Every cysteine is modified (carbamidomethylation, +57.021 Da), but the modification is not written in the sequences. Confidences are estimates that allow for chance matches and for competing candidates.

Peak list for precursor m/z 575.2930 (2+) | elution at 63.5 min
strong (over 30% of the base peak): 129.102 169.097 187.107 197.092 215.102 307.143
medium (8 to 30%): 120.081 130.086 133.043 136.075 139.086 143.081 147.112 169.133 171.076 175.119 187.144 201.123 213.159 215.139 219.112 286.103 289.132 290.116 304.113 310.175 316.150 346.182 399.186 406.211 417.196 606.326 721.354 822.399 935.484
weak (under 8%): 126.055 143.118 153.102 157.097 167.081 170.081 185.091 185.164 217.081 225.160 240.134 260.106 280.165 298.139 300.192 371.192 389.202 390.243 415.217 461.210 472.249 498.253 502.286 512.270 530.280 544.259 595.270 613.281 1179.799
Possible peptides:
* (+26)-STLTDSLVCK: 0.90
PTMs: an acetaldehyde adduct on the N-terminus
Error: -2.8 ppm
Matched intensity: 71%
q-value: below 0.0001
Order taken from the database: S1-T2, S6-L7
Annotated peaks: 129.10 y1-H2O | 130.09 y1-NH3 | 133.04 C(cam) immonium | 147.11 y1 | 185.16 int(LV-CO) | 187.11 a2 | 187.14 int(TL-CO) | 197.09 b2-H2O | 201.12 int(SL) | 213.16 int(LV) | 215.10 b2 | 215.14 int(TL) | 217.08 int(TD) | 260.11 int(VC) | 286.10 int(TDS-H2O) | 289.13 y2-H2O | 290.12 y2-NH3 | 298.14 int(DSL-H2O) | 300.19 a3 | 304.11 int(TDS) | 307.14 y2 | 310.18 b3-H2O | 316.15 int(DSL) | 406.21 y3 | 415.22 int(DSLV) | 417.20 int(LTDS) | 544.26 b5 | 606.33 y5 | 613.28 b6-H2O | 721.35 y6 | 822.40 y7 | 935.48 y8

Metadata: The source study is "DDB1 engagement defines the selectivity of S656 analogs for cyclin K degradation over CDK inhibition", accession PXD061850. The biological material was derived from Homo sapiens. Enzyme used for proteolysis: trypsin. Measured on Q Exactive HF (HCD).